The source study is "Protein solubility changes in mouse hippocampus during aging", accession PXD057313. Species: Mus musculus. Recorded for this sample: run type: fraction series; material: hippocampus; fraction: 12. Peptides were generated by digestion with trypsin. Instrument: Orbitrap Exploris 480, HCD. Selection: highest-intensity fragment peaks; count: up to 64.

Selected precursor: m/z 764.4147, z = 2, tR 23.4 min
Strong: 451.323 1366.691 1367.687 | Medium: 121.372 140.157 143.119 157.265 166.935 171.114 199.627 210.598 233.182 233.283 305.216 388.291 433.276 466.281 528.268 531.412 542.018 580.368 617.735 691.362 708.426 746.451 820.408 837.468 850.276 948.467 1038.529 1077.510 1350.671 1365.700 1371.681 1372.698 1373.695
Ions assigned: y1 451.323; y2 580.368; y3 708.426; y4 837.468; b1 433.276; b3 691.362; b4 820.408; b5 948.467; b6 1077.510; intact tag 305.216
Best candidate: [TMTpro]-QEEEQEK[TMTpro]
Estimated confidence: high
Other contenders: none
Mods: a TMTpro tag on the N-terminus and a TMTpro tag on K7; Molecular formula: C52[13C]14H108N12[15N]4O24; Calculated monoisotopic mass: 1526.8073 Da; Share of listed intensity explained: 31%; Bond coverage: 5 of 6; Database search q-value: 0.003; Species: Mus musculus; Stretches of unproven order: none